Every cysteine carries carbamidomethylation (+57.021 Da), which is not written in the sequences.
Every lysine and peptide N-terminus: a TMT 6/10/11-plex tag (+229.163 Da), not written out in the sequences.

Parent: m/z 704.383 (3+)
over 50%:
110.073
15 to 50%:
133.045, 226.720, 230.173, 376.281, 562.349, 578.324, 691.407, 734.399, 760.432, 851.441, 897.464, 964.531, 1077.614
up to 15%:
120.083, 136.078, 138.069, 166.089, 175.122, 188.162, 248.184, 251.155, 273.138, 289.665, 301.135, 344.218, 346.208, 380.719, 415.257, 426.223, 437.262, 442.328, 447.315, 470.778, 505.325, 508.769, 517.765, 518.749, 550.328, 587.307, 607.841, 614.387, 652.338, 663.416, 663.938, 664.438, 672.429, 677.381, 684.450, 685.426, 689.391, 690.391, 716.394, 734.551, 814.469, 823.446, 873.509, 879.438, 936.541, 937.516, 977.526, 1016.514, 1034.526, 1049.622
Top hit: NAYICLIHYGDGEK
P(correct): 0.99
Modified residues: only the fixed ones; Monoisotopic mass: 2110.0923 Da; Matched intensity: 78%; Cleavages seen: 13 of 13; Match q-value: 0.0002; Order not shown by the fragments: none
Matched peaks: y1 (376.28), y2 (505.33), y3 (562.35), y4 (677.38), y5 (734.40), y6 (897.46), y7 (1034.53), y7++ (517.77), b1 (344.22), b2 (415.26), b3 (578.32), b4 (691.41), b5 (851.44), b6 (964.53), b7 (1077.61), b8++ (607.84), y5-H2O (716.39), y7-H2O (1016.51), a3 (550.33), a4 (663.42), a5 (823.45), a6 (936.54), a7 (1049.62), internal IH (251.16), internal HY-CO (273.14), internal HY (301.14), immonium H (110.07), immonium C(cam) (133.05), immonium Y (136.08), tag ion (230.17)

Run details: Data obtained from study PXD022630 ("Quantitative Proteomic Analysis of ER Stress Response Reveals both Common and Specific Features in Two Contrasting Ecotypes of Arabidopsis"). The specimen is from Arabidopsis thaliana. Sample details: material: whole seedlings. The sample was digested using trypsin. Instrument = Q Exactive; fragmentation = HCD.